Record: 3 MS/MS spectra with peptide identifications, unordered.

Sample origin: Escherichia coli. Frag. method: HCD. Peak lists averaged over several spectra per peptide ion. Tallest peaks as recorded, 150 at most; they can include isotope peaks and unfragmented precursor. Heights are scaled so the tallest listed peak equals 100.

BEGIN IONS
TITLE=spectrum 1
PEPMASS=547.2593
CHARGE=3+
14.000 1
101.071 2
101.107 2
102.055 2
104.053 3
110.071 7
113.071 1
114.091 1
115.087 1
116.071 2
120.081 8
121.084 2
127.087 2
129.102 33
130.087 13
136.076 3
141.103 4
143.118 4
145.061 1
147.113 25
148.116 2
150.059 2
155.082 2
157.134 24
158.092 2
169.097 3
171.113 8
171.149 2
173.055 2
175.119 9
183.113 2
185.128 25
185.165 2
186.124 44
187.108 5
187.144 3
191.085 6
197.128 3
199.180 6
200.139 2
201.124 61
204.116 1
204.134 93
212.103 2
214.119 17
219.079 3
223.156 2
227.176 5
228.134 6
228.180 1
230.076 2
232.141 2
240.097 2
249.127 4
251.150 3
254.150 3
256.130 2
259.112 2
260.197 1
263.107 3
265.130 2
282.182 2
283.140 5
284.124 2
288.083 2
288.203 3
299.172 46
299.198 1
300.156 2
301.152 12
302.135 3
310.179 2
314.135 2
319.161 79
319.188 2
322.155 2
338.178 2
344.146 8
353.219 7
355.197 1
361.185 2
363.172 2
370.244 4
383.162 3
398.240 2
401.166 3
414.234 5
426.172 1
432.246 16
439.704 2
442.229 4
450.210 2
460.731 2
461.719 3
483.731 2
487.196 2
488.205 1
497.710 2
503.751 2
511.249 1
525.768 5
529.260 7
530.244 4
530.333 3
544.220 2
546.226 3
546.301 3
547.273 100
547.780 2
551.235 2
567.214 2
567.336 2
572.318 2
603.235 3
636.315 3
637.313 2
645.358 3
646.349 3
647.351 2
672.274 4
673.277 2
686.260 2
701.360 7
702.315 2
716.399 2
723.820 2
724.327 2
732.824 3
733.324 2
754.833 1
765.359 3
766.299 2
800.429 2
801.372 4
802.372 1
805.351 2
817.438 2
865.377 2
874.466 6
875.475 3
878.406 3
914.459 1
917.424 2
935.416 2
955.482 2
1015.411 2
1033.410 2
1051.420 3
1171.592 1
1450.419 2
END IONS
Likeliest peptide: TVAAMSDFAAGAN[Deamidated]IDGK
Match probability: 0.90
Formula: C69H110N18O26S | Theoretical neutral mass: 1638.7559 Da | Intensity explained: 49% | Protein match: Proline--tRNA ligase (proS, P16659) | Protein's organism: Escherichia coli
Assigned peaks:
y2	204.134
y3	319.161
b2	201.124
y2-H2O	186.124
y1-H2O	129.102
y1	147.113
y4	432.246
y1-NH3	130.087
y3-H2O	301.152
int. N[Deamidated]ID	344.146
int. VA	171.113
imm(F)	120.081
y5-H2O	529.260
int. MS-CO	191.085
y4-H2O	414.234
y2-NH3	187.108
int. VA-CO	143.118
y5-NH3	530.244
b3-H2O	254.150
int. DF	263.107
int. MS	219.079
int. N[Deamidated]IDG	401.166
imm(M)	104.053
y3-NH3	302.135
imm(K)	101.107
int. AN[Deamidated]I	300.156
int. DG	173.055
b2-H2O	183.113
b8-H2O	805.351
imm(F) M+1	121.084
y1 M+1	148.116
int. DG-CO	145.061

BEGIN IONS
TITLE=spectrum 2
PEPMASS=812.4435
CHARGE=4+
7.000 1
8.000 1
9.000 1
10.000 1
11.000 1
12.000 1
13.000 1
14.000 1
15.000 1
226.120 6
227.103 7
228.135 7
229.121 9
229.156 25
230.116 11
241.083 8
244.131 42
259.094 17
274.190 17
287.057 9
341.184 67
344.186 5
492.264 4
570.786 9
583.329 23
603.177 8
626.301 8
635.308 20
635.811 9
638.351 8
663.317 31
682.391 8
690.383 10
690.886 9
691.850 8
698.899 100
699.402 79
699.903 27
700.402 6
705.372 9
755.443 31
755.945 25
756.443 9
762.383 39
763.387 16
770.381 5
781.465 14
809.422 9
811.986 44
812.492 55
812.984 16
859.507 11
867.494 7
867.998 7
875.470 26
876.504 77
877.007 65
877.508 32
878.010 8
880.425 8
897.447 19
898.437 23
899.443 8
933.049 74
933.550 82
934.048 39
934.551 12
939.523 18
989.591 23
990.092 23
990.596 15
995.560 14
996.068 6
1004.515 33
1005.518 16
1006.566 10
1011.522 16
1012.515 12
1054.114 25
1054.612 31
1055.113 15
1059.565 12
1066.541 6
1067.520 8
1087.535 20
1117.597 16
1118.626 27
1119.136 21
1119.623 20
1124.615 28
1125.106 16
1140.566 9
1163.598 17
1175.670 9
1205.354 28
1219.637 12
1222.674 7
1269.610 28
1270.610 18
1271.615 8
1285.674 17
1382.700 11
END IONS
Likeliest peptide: TTN[Deamidated]THTLQIEEILELLPHRFPFLLVDR
Match probability: 0.90
Formula: C149H236N38O43 | Theoretical neutral mass: 3245.7448 Da | Intensity explained: 58% | Protein match: 3-hydroxyacyl-[acyl-carrier-protein] dehydratase FabZ (fabZ, P0A6Q6) | Protein's organism: Escherichia coli
Assigned peaks:
y11²⁺	698.899
y15²⁺ M+1	933.550
y11²⁺ M+1	699.402
y14²⁺	876.504
y15²⁺	933.049
y14²⁺ M+1	877.007
y15²⁺ M+2	934.048
y14²⁺ M+2	877.508
y12²⁺	755.443
y17²⁺ M+1	1054.612
b11	1269.610
y18²⁺	1118.626
y11²⁺ M+2	699.903
y17²⁺	1054.114
y12²⁺ M+1	755.945
b8	898.437
y16²⁺ M+1	990.092
y16²⁺	989.591
y18²⁺ M+1	1119.136
y18²⁺ M+2	1119.623
b11²⁺	635.308
b11 M+1	1270.610
int. EE	259.094
b9	1011.522
y17²⁺ M+2	1055.113
y16²⁺ M+2	990.596
b9 M+1	1012.515
y15²⁺ M+3	934.551
y7	859.507
b12	1382.700
y8	1006.566
y11-NH3²⁺	690.383
b10	1140.566
y11-NH3²⁺ M+1	690.886
b11²⁺ M+1	635.811
b10²⁺	570.786
y12²⁺ M+2	756.443
int. EE-H2O	241.083
b11 M+2	1271.615
b11-H2O²⁺	626.301
b8 M+1	899.443
y14²⁺ M+3	878.010
b12²⁺	691.850
b8-H2O	880.425
y14-H2O²⁺ M+1	867.998
y14-H2O²⁺	867.494
y11²⁺ M+3	700.402
b7	770.381

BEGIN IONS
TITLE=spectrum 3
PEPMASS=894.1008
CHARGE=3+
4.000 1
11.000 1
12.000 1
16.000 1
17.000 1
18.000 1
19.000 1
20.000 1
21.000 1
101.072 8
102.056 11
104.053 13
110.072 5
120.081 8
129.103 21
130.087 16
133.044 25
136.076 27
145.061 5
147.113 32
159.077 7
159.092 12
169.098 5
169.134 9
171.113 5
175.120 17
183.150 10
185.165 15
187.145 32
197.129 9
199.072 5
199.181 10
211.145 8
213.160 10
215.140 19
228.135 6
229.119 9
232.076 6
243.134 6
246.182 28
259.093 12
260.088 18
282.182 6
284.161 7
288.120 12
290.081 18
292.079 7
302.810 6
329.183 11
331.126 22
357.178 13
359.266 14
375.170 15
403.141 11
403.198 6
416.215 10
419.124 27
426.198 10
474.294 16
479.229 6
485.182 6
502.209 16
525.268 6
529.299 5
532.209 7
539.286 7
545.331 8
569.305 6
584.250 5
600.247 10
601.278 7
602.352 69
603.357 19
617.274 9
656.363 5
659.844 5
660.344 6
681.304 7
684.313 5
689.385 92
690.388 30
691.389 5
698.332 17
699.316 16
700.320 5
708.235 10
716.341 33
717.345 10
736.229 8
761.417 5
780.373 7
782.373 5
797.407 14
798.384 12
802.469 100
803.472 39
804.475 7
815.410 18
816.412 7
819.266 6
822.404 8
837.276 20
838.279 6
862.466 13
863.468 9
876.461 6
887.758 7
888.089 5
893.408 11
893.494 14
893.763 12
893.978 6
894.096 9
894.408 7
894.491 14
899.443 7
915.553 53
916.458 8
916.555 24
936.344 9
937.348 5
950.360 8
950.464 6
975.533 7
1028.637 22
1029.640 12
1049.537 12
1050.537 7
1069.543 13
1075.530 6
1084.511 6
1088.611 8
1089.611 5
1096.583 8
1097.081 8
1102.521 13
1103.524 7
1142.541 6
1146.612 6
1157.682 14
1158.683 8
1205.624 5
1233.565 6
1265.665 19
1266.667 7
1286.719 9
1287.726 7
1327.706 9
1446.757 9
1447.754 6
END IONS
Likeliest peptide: TIC[Carbamidomethyl]AGN[Deamidated]VVTGEMC[Carbamidomethyl]EELILSGADIVK
Match probability: 0.99
Formula: C112H190N28O41S3 | Theoretical neutral mass: 2679.2805 Da | Intensity explained: 56% | Protein match: GMP reductase (guaC, P60560) | Protein's organism: Escherichia coli
Assigned peaks:
y8	802.469
y7	689.385
y6	602.352
y9	915.553
y8 M+1	803.472
a2	187.145
y1	147.113
y7 M+1	690.388
y2	246.182
int. C[Carbamidomethyl]EE	419.124
imm(C(cam))	133.044
y9 M+1	916.555
int. SGAD	331.126
y10	1028.637
y1-H2O	129.103
y6 M+1	603.357
b2	215.140
int. C[Carbamidomethyl]E	290.081
y1-NH3	130.087
y4	474.294
b7-H2O	699.316
int. IV-CO	185.165
b3	375.170
y3	359.266
y11	1157.682
imm(M)	104.053
int. GADI	357.178
int. EE	259.093
b8-H2O	798.384
int. TGE	288.120
y10 M+1	1029.640
imm(E)	102.056
int. LSGA	329.183
int. IV	213.160
b6-H2O	600.247
y12	1286.719
int. DI	229.119
p³⁺	894.096
b2-H2O	197.129
y13	1446.757
y5	545.331
y11 M+1	1158.683
int. TG	159.077
y8 M+2	804.475
int. C[Carbamidomethyl]EEL	532.209
int. MC[Carbamidomethyl]	292.079
y12 M+1	1287.726
int. C[Carbamidomethyl]A	232.076
y13 M+1	1447.754
int. EL	243.134
y7 M+2	691.389
b7-H2O M+1	700.320
int. SG	145.061